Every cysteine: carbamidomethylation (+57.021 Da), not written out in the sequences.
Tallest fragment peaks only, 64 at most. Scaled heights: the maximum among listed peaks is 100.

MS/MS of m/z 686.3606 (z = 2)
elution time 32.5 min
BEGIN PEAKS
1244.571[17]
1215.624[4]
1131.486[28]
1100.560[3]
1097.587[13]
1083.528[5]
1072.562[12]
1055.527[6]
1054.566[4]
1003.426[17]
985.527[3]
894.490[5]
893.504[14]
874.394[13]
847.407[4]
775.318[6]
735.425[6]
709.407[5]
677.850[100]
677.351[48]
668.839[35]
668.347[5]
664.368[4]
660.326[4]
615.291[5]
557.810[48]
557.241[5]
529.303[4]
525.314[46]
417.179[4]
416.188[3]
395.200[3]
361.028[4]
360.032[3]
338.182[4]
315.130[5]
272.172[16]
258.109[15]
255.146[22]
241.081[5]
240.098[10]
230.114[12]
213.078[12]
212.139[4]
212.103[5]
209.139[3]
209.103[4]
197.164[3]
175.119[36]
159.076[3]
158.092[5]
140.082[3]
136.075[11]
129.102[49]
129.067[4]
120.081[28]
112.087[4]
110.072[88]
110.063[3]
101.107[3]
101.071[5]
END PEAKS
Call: QEGFGTARPGVPR
Est. probability: 90%
Formula: C59H94N20O18
Share of listed intensity explained: 54%
Cleavages seen: 5 of 12
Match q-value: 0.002
Precursor neutral mass: 1370.707 Da
Peak labels:
mz,ion
101.071,a1
112.087,Imm-R-NH3
120.081,Imm-F
158.092,y1-NH3
159.076,int(GT)
175.119,y1
230.114,a2
240.098,b2-H2O
241.081,b2-NH3
255.146,y2-NH3
258.109,b2
272.172,y2
315.130,b3
525.314,y5
529.303,y10 2+
557.810,y11 2+
677.351,p-H2O 2+
677.850,p-NH3 2+
735.425,y7-NH3
847.407,b8
893.504,y9-NH3
1083.528,b11-NH3
1097.587,y11-NH3
1100.560,b11

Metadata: The sample is from Dreissena polymorpha. The peptides come from proteins digested with trypsin. The mass spectrometer was Q Exactive HF.